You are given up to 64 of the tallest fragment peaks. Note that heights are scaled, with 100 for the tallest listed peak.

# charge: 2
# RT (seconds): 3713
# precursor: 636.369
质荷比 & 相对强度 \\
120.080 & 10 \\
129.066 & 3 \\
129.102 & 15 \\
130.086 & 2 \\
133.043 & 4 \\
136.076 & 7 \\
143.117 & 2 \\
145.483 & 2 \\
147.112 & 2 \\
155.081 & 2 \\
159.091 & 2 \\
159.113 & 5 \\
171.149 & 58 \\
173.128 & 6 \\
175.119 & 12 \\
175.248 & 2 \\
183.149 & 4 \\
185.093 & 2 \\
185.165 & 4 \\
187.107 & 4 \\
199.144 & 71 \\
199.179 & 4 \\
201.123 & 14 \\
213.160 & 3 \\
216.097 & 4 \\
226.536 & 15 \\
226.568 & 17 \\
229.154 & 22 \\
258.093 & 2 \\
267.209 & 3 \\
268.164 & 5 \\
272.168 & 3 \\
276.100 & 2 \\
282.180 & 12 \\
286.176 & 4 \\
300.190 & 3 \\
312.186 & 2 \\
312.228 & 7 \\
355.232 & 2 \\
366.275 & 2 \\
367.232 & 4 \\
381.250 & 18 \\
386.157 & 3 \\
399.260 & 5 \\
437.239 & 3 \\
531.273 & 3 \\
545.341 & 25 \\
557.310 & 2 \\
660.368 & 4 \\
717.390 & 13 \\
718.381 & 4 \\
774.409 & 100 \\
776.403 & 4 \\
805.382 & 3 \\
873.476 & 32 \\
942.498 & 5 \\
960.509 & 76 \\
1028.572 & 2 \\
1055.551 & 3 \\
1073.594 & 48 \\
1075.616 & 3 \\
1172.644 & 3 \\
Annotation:
m/z 175.119: y1
m/z 545.341: y5
m/z 660.368: y6
m/z 717.390: y7
m/z 774.409: y8
m/z 873.476: y9
m/z 437.239: y9 2+
m/z 960.509: y10
m/z 1073.594: y11
m/z 199.144: b2
m/z 312.228: b3
m/z 399.260: b4
m/z 942.498: y10-H2O
m/z 381.250: b4-H2O
m/z 171.149: a2
m/z 159.113: int. SV-CO
m/z 173.128: int. IS-CO
m/z 185.165: int. VI-CO
m/z 187.107: int. SV
m/z 201.123: int. IS
m/z 213.160: int. VI
m/z 282.180: int. VIS-H2O
m/z 300.190: int. VIS
Best candidate: VVISVGGDGTVLR 0.50; or VVLSVGGDGTVLR 0.50
Mass alone cannot separate the I and L versions.
Neutral mass: 1270.723 Da

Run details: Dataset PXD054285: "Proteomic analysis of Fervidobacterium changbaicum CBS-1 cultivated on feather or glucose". Derived from Fervidobacterium changbaicum. Experimental condition: strain: CBS-1; genome: CP026721. enzyme=trypsin. Acquisition was done on Orbitrap Exploris 480.